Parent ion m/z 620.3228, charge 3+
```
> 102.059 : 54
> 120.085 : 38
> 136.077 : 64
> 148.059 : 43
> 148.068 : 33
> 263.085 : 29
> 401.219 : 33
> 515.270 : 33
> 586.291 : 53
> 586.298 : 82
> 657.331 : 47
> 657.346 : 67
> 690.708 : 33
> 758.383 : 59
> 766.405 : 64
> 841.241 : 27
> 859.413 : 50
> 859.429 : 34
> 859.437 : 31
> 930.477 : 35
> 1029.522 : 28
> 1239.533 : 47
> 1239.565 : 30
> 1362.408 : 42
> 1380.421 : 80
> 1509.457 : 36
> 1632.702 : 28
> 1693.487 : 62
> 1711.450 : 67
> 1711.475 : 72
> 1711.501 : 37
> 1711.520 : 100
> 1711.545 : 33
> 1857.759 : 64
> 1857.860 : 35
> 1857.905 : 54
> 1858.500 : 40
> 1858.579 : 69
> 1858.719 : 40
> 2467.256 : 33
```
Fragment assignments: 136.077 -> imm Y, 148.059 -> y(1), 401.219 -> y(3), 586.291 -> y(5), 657.331 -> y(6), 758.383 -> y(7), 766.405 -> b(7), 859.429 -> y(8), 930.477 -> y(9)
Leading candidate: LPDNINVYATTAANPRE
Confidence: probable
Theoretical neutral mass: 1857.9221 Da
Mass error: +13.2 ppm
Bonds covered: 8 of 16
Measured neutral mass: 1857.947 Da
Order not fixed by the main ion series: L1-V7, A13-N14, P15-R16

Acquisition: organism=Homo sapiens. Sample details: run type: fraction series; strain: IHW09084; material: HLA-homozygous B lymphoblastoid cells; medium: RPMI with 15% fetal bovine serum and sodium pyruvate; extract: HLA-DQ-bound peptides (SPVL3 antibody affinity eluate); fraction: RP-HPLC fraction 20. Was there a digestion step? No, the peptides were measured without protease treatment. The mass spectrometer was TripleTOF 5600.